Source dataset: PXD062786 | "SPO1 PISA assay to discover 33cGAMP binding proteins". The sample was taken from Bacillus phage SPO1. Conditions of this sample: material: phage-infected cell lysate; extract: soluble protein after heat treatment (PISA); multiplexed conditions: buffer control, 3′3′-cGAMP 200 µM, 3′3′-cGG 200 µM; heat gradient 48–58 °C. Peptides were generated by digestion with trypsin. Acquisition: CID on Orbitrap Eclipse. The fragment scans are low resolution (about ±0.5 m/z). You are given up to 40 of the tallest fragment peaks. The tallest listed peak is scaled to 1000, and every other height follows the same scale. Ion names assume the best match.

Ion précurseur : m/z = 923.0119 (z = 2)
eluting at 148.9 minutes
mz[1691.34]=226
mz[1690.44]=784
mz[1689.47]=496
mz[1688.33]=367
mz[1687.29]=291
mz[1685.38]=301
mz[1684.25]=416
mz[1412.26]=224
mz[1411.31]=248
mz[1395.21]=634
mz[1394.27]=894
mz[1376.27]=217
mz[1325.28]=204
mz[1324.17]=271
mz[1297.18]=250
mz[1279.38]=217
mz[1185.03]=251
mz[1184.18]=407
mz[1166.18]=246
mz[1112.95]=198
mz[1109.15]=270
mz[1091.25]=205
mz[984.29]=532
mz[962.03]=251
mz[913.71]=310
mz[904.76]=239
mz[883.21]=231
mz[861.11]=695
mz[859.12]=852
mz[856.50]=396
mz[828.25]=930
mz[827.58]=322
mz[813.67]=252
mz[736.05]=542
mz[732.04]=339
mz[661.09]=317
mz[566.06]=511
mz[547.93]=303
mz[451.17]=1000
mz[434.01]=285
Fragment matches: 451.17 = y1 +K[TMTpro], 566.06 = y2 +D, 736.05 = y4 +GL, 883.21 = y5 +F, 984.29 = y6 +T, 1184.18 = y8 +AE, 1411.31 = y10 +NI, 434.01 = b1 +[TMTpro]-E, 547.93 = b2 +N, 661.09 = b3 +I, 732.04 = b4 +A, 861.11 = b5 +E, 962.03 = b6 +T, 1109.15 = b7 +F, 1166.18 = b8 +G, 1279.38 = b9 +L, 1394.27 = b10 +D, 1091.25 = b7-H2O, 1376.27 = b10-H2O, 913.71 = p-H2O^2, 1185.03 = y8 isotope, 1395.21 = b10 isotope, 1412.26 = y10 isotope
Call: [TMTpro]-ENIAETFGLDK[TMTpro]
Match confidence: firm
Runners-up: n/a
Calculated mass: 1844.0177 Da
Precursor mass error: -4.6 ppm
Share of listed intensity explained: 57%
Backbone bonds with an ion: 10 of 10
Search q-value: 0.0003
Stretches of unproven order: none